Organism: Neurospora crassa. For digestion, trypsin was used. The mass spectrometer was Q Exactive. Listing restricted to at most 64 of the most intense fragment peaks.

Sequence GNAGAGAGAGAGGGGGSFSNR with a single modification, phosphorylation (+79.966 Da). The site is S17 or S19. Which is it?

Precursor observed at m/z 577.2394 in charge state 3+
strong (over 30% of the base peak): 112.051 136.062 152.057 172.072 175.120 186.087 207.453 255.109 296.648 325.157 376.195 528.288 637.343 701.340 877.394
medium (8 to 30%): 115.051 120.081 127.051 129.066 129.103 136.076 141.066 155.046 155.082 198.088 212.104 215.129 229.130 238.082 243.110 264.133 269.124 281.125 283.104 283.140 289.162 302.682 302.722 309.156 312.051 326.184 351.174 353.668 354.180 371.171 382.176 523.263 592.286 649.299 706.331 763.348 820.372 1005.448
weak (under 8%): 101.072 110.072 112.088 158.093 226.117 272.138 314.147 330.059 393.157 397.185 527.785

Judged by y3 at 376.195 and y4 at 523.263, the fit is to S17 and not to S19. So it is S17: GNAGAGAGAGAGGGGGS(ph)FSNR.

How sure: 99%
Marked peaks: 175.120 -> y1 +R | 289.162 -> y2 +N | 376.195 -> y3 +S | 523.263 -> y4 +F | 172.072 -> b2 +GN | 243.110 -> b3 +A | 371.171 -> b5 +GA | 158.093 -> y1-NH3 | 272.138 -> y2-NH3 | 592.286 -> y5-H3PO4 | 296.648 -> y5-H3PO4++ | 649.299 -> y6-H3PO4 | 325.157 -> y6-H3PO4++ | 706.331 -> y7-H3PO4 | 353.668 -> y7-H3PO4++ | 763.348 -> y8-H3PO4 | 382.176 -> y8-H3PO4++ | 820.372 -> y9-H3PO4 | 877.394 -> y10-H3PO4 | 1005.448 -> y12-H3PO4 | 155.046 -> b2-NH3 | 283.104 -> b4-NH3 | 186.087 -> int(GAG) | 314.147 -> int(NAGA) | 112.088 -> immonium R-NH3 | 120.081 -> immonium F